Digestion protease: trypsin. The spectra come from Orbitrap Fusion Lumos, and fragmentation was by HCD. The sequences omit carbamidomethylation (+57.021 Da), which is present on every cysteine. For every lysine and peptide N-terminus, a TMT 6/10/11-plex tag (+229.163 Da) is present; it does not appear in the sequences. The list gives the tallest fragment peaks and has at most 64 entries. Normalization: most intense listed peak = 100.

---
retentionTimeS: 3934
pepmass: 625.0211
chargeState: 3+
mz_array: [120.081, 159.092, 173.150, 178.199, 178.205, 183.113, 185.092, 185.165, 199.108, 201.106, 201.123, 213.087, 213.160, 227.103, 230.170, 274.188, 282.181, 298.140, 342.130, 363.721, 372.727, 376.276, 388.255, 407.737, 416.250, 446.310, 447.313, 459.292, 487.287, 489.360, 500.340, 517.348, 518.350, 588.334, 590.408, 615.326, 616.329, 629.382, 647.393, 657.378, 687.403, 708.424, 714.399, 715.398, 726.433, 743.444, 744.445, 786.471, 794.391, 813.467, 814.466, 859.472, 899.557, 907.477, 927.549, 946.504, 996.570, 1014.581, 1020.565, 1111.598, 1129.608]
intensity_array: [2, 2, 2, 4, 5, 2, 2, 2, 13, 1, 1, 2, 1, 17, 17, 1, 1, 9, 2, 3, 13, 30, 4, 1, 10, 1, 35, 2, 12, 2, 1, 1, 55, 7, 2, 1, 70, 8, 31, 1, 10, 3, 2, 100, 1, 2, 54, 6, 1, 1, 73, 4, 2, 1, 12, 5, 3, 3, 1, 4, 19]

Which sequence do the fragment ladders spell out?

Neutral precursor mass: 1872.041 Da, from m/z 625.0211 at charge 3+.

y series, read from the C-terminus, starting from water plus a proton (19.018):
y1 376.276: +357.258 = K(+229.16)
y2 447.313: +71.037 = A
y3 518.350: +71.037 = A
y4 647.393: +129.043 = E
y5 744.445: +97.052 = P
y6 859.472: +115.027 = D
y7 946.504: +87.032 = S
Gap from the last y ion to MH+: 926.54 = a stretch of undetermined residues

We read the b series from the N-terminus, starting from a proton (1.007):
b1 416.250: +415.243 = W with the terminal +229.16
b2 487.287: +71.037 = A
b3 616.329: +129.042 = E
b4 715.398: +99.069 = V
b5 814.466: +99.068 = V
b6 927.549: +113.083 = L/I
b7 1014.581: +87.032 = S
b8 1129.608: +115.027 = D

WAEVVLSDPEAAK is the matched peptide, and its calculated mass is 1872.040 Da. Note that the steps do not separate L from I.

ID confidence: 0.99
Ions assigned:
| m/z | ion |
|---|---|
| 376.276 | y1+ +K |
| 447.313 | y2+ +A |
| 518.350 | y3+ +A |
| 647.393 | y4+ +E |
| 744.445 | y5+ +P |
| 372.727 | y5++ |
| 859.472 | y6+ +D |
| 946.504 | y7+ +S |
| 416.250 | b1+ +W |
| 487.287 | b2+ +A |
| 616.329 | b3+ +E |
| 715.398 | b4+ +V |
| 814.466 | b5+ +V |
| 927.549 | b6+ +L |
| 1014.581 | b7+ +S |
| 1129.608 | b8+ +D |
| 500.340 | y3-H2O+ |
| 629.382 | y4-H2O+ |
| 726.433 | y5-H2O+ |
| 363.721 | y5-H2O++ |
| 996.570 | b7-H2O+ |
| 1111.598 | b8-H2O+ |
| 388.255 | a1+ |
| 459.292 | a2+ |
| 588.334 | a3+ |
| 687.403 | a4+ |
| 786.471 | a5+ |
| 899.557 | a6+ |
| 183.113 | LS-H2O internal |
| 185.092 | DP-CO internal |
| 185.165 | VL-CO internal |
| 199.108 | PE-CO internal |
| 201.123 | LS internal |
| 213.087 | DP internal |
| 213.160 | VL internal |
| 227.103 | PE internal |
| 298.140 | PEA internal |
| 342.130 | DPE internal |
| 159.092 | imm(W) |
| 230.170 | tag ion |